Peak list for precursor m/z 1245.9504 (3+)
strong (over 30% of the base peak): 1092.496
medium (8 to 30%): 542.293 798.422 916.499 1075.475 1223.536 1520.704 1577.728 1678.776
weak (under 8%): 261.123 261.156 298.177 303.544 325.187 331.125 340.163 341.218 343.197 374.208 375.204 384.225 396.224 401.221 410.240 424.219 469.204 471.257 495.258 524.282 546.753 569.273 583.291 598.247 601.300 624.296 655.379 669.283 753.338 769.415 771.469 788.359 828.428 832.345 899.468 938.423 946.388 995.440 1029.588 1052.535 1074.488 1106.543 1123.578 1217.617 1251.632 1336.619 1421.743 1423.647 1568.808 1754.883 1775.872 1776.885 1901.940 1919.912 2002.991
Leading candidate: ALAQSAINFIGMGVSGGEIGALTGPSLMPGGQEEAYNK [confident]
Monoisotopic mass: 3734.8284 Da
Cleavages seen: 21 of 37
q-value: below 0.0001
Protein match: 6-phosphogluconate dehydrogenase, decarboxylating (gnd, Q931R3)
Residues: 113-150
Protein's organism: Staphylococcus aureus
Neutral mass: 3734.829 Da
Order taken from the database: A1-Q4, I10-I19, G20-L22, G31-Q32, N37-K38
Annotated peaks: y2 at 261.156, y3 at 424.219, y4 at 495.258, y5 at 624.296, y6 at 753.338, y8 at 938.423, y9 at 995.440, y10 at 1092.496, y10(2+) at 546.753, y11 at 1223.536, y12 at 1336.619, y13 at 1423.647, y14 at 1520.704, y15 at 1577.728, y16 at 1678.776, y19 at 1919.912, b4 at 384.225, b5 at 471.257, b6 at 542.293, b7 at 655.379, b8 at 769.415, b9 at 916.499, y10-H2O at 1074.488, y10-NH3 at 1075.475, b6-H2O at 524.282, b9-NH3 at 899.468, internal PSL at 298.177, internal SGGE at 331.125, internal PGGQ at 340.163, internal GALT at 343.197, internal INF at 375.204, internal PGGQE at 469.204, internal PSLMPG at 583.291, internal PGGQEE at 598.247

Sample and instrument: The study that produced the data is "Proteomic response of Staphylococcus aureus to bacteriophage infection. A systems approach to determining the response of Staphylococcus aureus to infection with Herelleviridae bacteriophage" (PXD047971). The biological material was derived from Staphylococcus aureus. Recorded for this sample: strain: SA191REV (sequence type 239); material: cells; medium: LB. The protease used was trypsin. Analysis was carried out on Q Exactive HF.